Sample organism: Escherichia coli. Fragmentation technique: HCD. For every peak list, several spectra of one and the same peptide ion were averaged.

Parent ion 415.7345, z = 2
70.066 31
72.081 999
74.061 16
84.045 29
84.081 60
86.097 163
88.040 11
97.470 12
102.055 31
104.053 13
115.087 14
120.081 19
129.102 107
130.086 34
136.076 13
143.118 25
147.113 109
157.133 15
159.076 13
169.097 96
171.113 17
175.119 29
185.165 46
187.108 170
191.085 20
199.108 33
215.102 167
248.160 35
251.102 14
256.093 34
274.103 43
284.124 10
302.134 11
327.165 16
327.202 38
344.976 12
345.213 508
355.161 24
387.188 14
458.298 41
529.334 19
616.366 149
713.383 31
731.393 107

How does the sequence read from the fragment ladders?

Precursor neutral mass is 829.454 Da (m/z 415.7345, charge state 2+).

y ions: C-terminus first, starting mass water plus a proton (19.018):
y1 147.113: +128.095 = K
y2 248.160: +101.047 = T
y3 345.213: +97.053 = P
y4 458.298: +113.085 = L/I
y5 529.334: +71.036 = A
y6 616.366: +87.032 = S
y7 731.393: +115.027 = D
Taking the last y ion from MH+ leaves 99.07 = V

The b ions, taken from the N-terminus, build up from a proton (1.007):
b2 215.102: +214.095 = possibly D + V (order not shown)
b3 302.134: +87.032 = S

The peptide that matches is VDSAIPTK, with a calculated mass of 829.455 Da. Telling L from I takes more than these masses.

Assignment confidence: 99%
Identified fragments:
| m/z | ion |
|---|---|
| 147.113 | y1 |
| 248.160 | y2 |
| 345.213 | y3 |
| 458.298 | y4 |
| 529.334 | y5 |
| 616.366 | y6 |
| 731.393 | y7 |
| 215.102 | b2 |
| 302.134 | b3 |
| 129.102 | y1-H2O |
| 130.086 | y1-NH3 |
| 327.202 | y3-H2O |
| 713.383 | y7-H2O |
| 284.124 | b3-H2O |
| 355.161 | b4-H2O |
| 187.108 | a2 |
| 159.076 | internal-SA |
| 171.113 | internal-PT-CO |
| 199.108 | internal-PT |
| 256.093 | internal-DSA-H2O |
| 274.103 | internal-DSA |
| 387.188 | internal-DSAI |
| 70.066 | immonium P |
| 72.081 | immonium V |
| 74.061 | immonium T |
| 84.081 | immonium K-NH3 |
| 86.097 | immonium L/I |
| 88.040 | immonium D |